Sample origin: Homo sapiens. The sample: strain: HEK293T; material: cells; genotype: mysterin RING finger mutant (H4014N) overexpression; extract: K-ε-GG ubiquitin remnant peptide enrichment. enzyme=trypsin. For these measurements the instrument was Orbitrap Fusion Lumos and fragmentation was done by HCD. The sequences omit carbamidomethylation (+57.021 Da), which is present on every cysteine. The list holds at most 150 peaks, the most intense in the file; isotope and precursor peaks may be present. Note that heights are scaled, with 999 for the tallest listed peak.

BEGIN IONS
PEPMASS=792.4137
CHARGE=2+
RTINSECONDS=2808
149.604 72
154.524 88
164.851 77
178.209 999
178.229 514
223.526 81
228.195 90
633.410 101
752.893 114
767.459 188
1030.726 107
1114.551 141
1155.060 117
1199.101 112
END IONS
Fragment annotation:
- 767.459: y(6)
- 1114.551: y(9)
Interpretation: IVEQDTMPPK[GG]GVR
Reliability: 60%
Measured neutral mass: 1582.813 Da